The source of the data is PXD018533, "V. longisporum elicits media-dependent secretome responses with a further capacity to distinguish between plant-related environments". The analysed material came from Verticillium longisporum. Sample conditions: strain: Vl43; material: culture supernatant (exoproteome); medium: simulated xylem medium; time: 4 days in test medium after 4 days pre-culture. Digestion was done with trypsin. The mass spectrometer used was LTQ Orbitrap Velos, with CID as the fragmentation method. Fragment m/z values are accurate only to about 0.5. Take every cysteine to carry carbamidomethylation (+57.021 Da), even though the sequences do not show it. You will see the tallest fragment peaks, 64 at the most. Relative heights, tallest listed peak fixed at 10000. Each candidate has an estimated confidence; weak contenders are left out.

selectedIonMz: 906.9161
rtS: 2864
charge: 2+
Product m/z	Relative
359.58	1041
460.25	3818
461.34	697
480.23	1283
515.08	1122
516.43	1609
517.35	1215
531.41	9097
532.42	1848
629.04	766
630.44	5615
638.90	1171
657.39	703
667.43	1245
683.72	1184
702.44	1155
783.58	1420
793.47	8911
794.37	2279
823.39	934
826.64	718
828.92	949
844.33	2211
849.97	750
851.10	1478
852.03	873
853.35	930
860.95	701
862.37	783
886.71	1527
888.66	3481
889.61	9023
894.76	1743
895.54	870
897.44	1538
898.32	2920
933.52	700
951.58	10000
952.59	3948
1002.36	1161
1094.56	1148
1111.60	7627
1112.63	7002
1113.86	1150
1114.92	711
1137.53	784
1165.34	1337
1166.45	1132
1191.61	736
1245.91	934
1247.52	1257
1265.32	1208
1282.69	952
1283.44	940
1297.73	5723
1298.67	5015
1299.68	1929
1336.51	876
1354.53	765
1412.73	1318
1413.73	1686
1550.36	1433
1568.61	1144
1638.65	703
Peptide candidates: {"LN(deam)GN(deam)DWCGTYVATIAR": "very likely"}
Modifications: deamidation on N2 and deamidation on N4; Calculated mass: 1811.8148 Da; Precursor error: +1.5 ppm; Explained intensity: 54%; Backbone bonds with an ion: 9 of 15; Precursor neutral mass: 1811.818 Da; Order not shown by the fragments: L1-N4, G8-T9, T13-A15
Interpreted peaks: 460.25 -> y4, 531.41 -> y5, 630.44 -> y6, 793.47 -> y7, 951.58 -> y9, 1111.60 -> y10, 1297.73 -> y11, 1412.73 -> y12, 702.44 -> b6, 862.37 -> b7, 1282.69 -> b11, 1638.65 -> b15, 933.52 -> y9-H2O, 1094.56 -> y10-NH3, 844.33 -> b7-H2O, 1002.36 -> b9-H2O, 1336.51 -> b12-NH3, 461.34 -> y4 isotope, 532.42 -> y5 isotope, 794.37 -> y7 isotope, 952.59 -> y9 isotope, 1298.67 -> y11 isotope